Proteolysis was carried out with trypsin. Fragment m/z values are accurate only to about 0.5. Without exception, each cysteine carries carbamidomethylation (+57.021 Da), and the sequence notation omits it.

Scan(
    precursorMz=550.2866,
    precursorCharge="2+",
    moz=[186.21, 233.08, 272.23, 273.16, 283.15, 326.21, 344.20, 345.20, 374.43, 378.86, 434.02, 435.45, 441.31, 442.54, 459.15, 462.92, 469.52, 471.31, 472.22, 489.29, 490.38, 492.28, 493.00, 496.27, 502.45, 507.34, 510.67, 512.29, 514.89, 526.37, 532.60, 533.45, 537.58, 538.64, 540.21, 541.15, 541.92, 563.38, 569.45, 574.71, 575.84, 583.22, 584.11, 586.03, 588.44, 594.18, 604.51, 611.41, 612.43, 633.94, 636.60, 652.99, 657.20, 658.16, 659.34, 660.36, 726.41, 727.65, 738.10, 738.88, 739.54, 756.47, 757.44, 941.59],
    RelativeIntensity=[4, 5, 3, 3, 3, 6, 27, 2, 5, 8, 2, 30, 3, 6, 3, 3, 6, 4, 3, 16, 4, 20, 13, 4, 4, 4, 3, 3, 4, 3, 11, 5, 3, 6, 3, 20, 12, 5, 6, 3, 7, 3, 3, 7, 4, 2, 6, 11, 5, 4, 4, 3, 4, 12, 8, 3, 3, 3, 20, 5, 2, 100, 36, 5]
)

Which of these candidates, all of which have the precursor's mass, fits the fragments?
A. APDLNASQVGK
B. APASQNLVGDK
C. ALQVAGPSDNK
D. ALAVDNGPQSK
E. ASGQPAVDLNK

The answer is E. b and y ions matched: 1 for A, 2 for B, 4 for C, 4 for D and 15 for E.

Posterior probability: 99%
Ion assignments: 326.21 b4-H2O | 344.20 b4 | 441.31 b5 | 489.29 y4 | 490.38 y4 13C | 512.29 b6 | 541.15 p-H2O 2+ | 588.44 y5 | 611.41 b7 | 612.43 b7 13C | 726.41 b8 | 756.47 y7 | 757.44 y7 13C | 941.59 y9